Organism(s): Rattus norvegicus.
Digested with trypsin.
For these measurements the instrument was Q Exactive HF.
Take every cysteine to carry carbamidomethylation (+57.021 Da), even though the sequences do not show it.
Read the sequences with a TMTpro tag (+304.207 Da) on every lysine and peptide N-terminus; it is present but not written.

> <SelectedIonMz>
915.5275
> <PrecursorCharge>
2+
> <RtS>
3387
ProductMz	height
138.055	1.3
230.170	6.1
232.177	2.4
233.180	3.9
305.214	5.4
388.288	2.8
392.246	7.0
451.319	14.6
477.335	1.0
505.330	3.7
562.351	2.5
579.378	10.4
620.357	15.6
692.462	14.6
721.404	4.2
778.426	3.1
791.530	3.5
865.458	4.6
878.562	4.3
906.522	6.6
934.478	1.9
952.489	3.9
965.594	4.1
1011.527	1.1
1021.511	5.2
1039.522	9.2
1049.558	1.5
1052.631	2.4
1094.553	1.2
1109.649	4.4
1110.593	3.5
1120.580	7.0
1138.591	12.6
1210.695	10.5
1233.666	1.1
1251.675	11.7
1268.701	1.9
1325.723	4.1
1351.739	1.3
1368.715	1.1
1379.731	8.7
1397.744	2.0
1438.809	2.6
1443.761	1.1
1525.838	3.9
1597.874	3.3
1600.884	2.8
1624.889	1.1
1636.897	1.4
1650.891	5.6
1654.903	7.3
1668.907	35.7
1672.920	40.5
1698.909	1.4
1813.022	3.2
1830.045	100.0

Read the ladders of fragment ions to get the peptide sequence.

The neutral mass is 1829.040 Da for the 2+ precursor at m/z 915.5275.

Reading from the C-terminal end, the y series starts at water plus a proton (19.018):
y1 451.319: +432.301 = K(+304.21)
y2 579.378: +128.059 = Q
y3 692.462: +113.084 = L/I
y4 791.530: +99.068 = V
y5 878.562: +87.032 = S
y6 965.594: +87.032 = S
y7 1052.631: +87.037 = S
y8 1109.649: +57.018 = G
y9 1210.695: +101.046 = T
y10 1325.723: +115.028 = D
y11 1438.809: +113.086 = L/I
From the end of the y ladder to the whole peptide (MH+): 391.24 = S with the terminal +304.21

b ladder, starting at 1.007 for a proton, read from the N-terminus:
b1 392.246: +391.239 = S with the terminal +304.21
b2 505.330: +113.084 = L/I
b3 620.357: +115.027 = D
b4 721.404: +101.047 = T
b5 778.426: +57.022 = G
b6 865.458: +87.032 = S
b7 952.489: +87.031 = S
b8 1039.522: +87.033 = S
b9 1138.591: +99.069 = V
b10 1251.675: +113.084 = L/I
b11 1379.731: +128.056 = Q
The gap from the last b ion to the whole peptide (MH+, less water) is 432.31, which corresponds to K(+304.21)

The peptide comes out as SLDTGSSSVLQK, calculated mass 1829.039 Da. The steps do not tell L from I, so the letters chosen there are not shown by the ladders.

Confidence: 99%
Ions assigned: 305.214 -> cleaved tag | 392.246 -> b1 | 451.319 -> y1 | 477.335 -> a2 | 505.330 -> b2 | 562.351 -> y2-NH3 | 579.378 -> y2 | 620.357 -> b3 | 692.462 -> y3 | 721.404 -> b4 | 778.426 -> b5 | 791.530 -> y4 | 865.458 -> b6 | 878.562 -> y5 | 906.522 -> prec-H2O(2+) | 934.478 -> b7-H2O | 952.489 -> b7 | 965.594 -> y6 | 1011.527 -> a8 | 1021.511 -> b8-H2O | 1039.522 -> b8 | 1052.631 -> y7 | 1109.649 -> y8 | 1110.593 -> a9 | 1120.580 -> b9-H2O | 1138.591 -> b9 | 1210.695 -> y9 | 1233.666 -> b10-H2O | 1251.675 -> b10 | 1325.723 -> y10 | 1351.739 -> a11 | 1379.731 -> b11 | 1438.809 -> y11 | 1830.045 -> prec